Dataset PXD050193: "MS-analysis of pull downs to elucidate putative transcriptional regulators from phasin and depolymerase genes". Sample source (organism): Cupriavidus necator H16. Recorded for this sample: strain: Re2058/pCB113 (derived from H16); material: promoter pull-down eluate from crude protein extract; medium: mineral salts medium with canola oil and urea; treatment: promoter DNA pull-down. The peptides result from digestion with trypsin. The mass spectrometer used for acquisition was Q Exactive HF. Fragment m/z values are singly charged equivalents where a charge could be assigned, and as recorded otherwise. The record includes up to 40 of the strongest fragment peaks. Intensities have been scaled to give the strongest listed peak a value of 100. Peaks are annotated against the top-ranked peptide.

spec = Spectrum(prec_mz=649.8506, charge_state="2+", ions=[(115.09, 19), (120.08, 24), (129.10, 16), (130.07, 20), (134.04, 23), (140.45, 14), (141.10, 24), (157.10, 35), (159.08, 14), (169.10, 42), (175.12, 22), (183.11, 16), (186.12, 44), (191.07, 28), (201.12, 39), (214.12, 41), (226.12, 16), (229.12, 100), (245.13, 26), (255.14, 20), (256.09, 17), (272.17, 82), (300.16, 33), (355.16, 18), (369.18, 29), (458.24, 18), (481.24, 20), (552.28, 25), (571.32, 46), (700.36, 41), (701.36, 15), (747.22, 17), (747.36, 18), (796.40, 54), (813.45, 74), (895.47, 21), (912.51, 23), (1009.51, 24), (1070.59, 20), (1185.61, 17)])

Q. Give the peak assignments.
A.
y1 175.12
y2 272.17
y5 571.32
y6 700.36
y7 813.45
y8 912.51
y10 1070.59
y11 1185.61
b2 229.12
b3 300.16
y2-NH3 255.14
b4-H2O 369.18
b10-H2O 1009.51
a2 201.12
internal-AS 159.08

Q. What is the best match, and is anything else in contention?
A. IDASVIEGLEPR [99%]